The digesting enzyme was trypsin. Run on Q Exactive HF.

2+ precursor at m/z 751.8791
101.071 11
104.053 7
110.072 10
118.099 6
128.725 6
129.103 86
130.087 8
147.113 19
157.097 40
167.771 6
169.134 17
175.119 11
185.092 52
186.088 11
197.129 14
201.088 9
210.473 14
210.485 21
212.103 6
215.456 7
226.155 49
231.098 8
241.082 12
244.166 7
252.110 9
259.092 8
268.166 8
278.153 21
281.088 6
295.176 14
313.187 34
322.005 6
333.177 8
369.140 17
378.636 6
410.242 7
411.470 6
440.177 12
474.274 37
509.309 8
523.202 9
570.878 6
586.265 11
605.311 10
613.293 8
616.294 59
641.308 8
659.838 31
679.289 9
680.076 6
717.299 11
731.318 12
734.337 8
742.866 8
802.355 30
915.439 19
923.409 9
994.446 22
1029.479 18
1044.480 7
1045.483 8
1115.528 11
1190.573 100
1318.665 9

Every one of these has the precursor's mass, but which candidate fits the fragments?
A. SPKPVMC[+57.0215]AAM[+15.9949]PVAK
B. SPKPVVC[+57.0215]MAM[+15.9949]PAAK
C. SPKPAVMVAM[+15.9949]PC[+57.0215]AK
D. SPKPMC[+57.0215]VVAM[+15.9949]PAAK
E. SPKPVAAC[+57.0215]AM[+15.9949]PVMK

E: SPKPVAAC[+57.0215]AM[+15.9949]PVMK.

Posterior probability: 99%
Fragment assignments:
m/z 104.053: Imm-M
m/z 129.103: y1-H2O
m/z 130.087: y1-NH3
m/z 147.113: y1
m/z 157.097: a2
m/z 169.134: int PV-CO
m/z 185.092: b2
m/z 197.129: int PV
m/z 226.155: int PK
m/z 268.166: int PVA
m/z 278.153: y2
m/z 295.176: b3-H2O
m/z 313.187: b3
m/z 410.242: b4
m/z 474.274: y4
m/z 509.309: b5
m/z 659.838: y12^2+
m/z 742.866: precursor-H2O^2+
m/z 923.409: y8
m/z 994.446: y9
m/z 1029.479: b10
m/z 1190.573: y11
m/z 1318.665: y12